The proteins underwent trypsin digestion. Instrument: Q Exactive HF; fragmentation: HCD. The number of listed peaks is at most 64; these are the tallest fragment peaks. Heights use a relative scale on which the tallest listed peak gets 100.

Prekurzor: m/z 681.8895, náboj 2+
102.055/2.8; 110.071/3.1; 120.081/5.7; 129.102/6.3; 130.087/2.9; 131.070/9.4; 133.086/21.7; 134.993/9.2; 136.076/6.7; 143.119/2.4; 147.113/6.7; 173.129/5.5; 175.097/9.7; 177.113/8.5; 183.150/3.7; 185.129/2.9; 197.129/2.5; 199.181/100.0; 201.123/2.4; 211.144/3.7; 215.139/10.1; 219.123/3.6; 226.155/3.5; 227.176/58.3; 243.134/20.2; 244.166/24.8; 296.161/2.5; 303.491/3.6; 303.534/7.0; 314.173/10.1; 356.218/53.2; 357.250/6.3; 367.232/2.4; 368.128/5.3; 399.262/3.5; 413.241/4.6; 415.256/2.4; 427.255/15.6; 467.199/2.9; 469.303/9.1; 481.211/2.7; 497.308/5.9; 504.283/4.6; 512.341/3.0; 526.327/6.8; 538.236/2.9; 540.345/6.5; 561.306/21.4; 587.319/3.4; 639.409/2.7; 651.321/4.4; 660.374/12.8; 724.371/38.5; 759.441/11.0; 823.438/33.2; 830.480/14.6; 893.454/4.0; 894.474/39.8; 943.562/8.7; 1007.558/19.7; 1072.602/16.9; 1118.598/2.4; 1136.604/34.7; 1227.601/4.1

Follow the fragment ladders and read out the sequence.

The precursor, m/z 681.8895 with charge state 2+, has neutral mass 1361.764 Da.

Start at 19.018 (water plus a proton) and follow the y series from the C-terminus:
y1 147.113: +128.095 = K
y2 244.166: +97.053 = P
y3 357.250: +113.084 = L/I
y4 504.283: +147.033 = M(+15.99)
y5 561.306: +57.023 = G
y6 724.371: +163.065 = Y
y7 823.438: +99.067 = V
y8 894.474: +71.036 = A
y9 1007.558: +113.084 = L/I
y10 1136.604: +129.046 = E
The last y ion falls 226.17 short of MH+, which corresponds to a gap consistent with L/I + L/I

Series: b; read from: N-terminus; start: a proton (1.007):
b2 227.176: +226.169 = a gap consistent with L/I + L/I
b3 356.218: +129.042 = E
b4 469.303: +113.085 = L/I
b5 540.345: +71.042 = A
b6 639.409: +99.064 = V

These steps get as far as (226.169 Da)ELAVYGM[+15.9949]LPK, leaving the gaps open. L is written for L/I.

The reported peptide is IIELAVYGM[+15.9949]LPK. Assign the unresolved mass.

The gap of 226.169 is II, calculated 226.168.
Peptide mass: 1361.763 Da (calculated).

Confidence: very strong
Annotated peaks: 147.113: y1; 244.166: y2; 357.250: y3; 504.283: y4; 561.306: y5; 724.371: y6; 823.438: y7; 894.474: y8; 1007.558: y9; 1136.604: y10; 227.176: b2; 356.218: b3; 469.303: b4; 540.345: b5; 639.409: b6; 129.102: y1-H2O; 130.087: y1-NH3; 226.155: y2-H2O; 497.308: y5-CH4SO; 660.374: y6-CH4SO; 759.441: y7-CH4SO; 830.480: y8-CH4SO; 943.562: y9-CH4SO; 1072.602: y10-CH4SO; 1118.598: y10-H2O; 199.181: a2; 512.341: a5; 183.150: int(LP-CO); 185.129: int(LA); 211.144: int(LP); 215.139: int(IE-CO); 243.134: int(IE); 296.161: int(ELA-H2O); 314.173: int(ELA); 368.128: int(YGM[+15.9949]); 413.241: int(ELAV); 427.255: int(IELA); 467.199: int(VYGM[+15.9949]); 481.211: int(YGM[+15.9949]L); 102.055: imm. E; 136.076: imm. Y